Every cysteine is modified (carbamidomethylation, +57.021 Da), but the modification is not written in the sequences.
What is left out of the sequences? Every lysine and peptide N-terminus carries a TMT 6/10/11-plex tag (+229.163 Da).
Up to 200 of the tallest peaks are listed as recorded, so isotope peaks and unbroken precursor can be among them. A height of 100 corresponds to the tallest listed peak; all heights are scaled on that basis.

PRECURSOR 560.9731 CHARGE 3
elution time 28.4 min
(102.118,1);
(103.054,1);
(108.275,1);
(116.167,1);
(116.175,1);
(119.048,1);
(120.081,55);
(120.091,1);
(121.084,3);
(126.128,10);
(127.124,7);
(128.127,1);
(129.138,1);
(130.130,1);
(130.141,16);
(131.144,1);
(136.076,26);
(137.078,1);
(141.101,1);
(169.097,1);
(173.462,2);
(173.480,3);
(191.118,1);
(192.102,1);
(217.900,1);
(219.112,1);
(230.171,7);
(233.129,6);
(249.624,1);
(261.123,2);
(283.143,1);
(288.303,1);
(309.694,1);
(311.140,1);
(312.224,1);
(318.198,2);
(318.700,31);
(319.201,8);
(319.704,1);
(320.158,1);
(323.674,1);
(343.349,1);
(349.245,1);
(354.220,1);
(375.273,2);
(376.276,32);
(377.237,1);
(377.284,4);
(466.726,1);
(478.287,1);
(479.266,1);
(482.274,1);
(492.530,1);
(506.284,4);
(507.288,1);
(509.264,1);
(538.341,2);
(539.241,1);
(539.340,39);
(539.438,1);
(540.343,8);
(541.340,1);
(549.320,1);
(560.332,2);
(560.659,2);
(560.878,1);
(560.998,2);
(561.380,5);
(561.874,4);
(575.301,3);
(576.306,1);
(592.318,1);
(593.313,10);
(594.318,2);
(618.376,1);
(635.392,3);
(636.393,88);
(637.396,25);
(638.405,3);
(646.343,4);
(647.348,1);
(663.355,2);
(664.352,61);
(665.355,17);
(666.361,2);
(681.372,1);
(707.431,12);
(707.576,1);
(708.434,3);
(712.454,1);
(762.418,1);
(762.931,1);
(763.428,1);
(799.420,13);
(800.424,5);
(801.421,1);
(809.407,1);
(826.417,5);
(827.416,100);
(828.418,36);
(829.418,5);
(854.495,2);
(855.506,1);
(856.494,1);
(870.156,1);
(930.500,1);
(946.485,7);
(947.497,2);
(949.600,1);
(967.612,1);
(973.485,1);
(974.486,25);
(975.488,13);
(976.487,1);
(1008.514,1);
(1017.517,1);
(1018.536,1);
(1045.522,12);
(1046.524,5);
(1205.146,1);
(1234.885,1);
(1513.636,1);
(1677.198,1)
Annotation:
ion	m/z
y1	376.276
y2	539.340
y3	636.393
y3++	318.700
y4	707.431
y4++	354.220
y5	854.495
b1	377.237
b2	506.284
b3	593.313
b4	664.352
b5	827.416
b6	974.486
b7	1045.522
b3-H2O	575.301
b4-H2O	646.343
b5-H2O	809.407
a1	349.245
a2	478.287
a5	799.420
a6	946.485
int(AP-CO)	141.101
int(AP)	169.097
int(FA-CO)	191.118
int(FA)	219.112
int(PY-CO)	233.129
int(PY)	261.123
int(YF-CO)	283.143
int(YF)	311.140
F immonium	120.081
Y immonium	136.076
whole tag	230.171
tag reporter	126.128
tag reporter	127.124
tag reporter	128.127
tag reporter	129.138
tag reporter	130.130
tag reporter	130.141
tag reporter	131.144
F immonium isotope	121.084
Y immonium isotope	137.078
y3++ isotope	319.201
y3++ 2nd isotope	319.704
b2 isotope	507.288
y2 isotope	540.343
b3-H2O isotope	576.306
b3 isotope	594.318
y3 isotope	637.396
y3 2nd isotope	638.405
b4-H2O isotope	647.348
b4 isotope	665.355
b4 2nd isotope	666.361
y4 isotope	708.434
a5 isotope	800.424
a5 2nd isotope	801.421
b5 isotope	828.418
b5 2nd isotope	829.418
y5 isotope	855.506
a6 isotope	947.497
b6 isotope	975.488
b6 2nd isotope	976.487
b7 isotope	1046.524
Candidates, best first: {"FESAYFAPYK": "99%"}
Modified residues: only the fixed ones | Elemental formula: C77[13C]8H119N13[15N]2O20 | Monoisotopic mass: 1679.8965 Da | Bond coverage: 9 of 9 | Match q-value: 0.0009 | From protein: Acetyl-coenzyme A synthetase (CHLRE_07g353450v5, A8JFR9) | Taxon: Chlamydomonas reinhardtii | Order taken from the database: none

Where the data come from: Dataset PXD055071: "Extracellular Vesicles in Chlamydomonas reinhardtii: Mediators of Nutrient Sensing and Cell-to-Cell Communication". In terms of species, the sample is from Chlamydomonas reinhardtii. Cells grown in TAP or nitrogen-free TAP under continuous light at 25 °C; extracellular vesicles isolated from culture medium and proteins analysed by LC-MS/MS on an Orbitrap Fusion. Experimental condition: material: extracellular vesicles from culture medium. Digestion of the proteins employed trypsin. Measured on Orbitrap Fusion (HCD).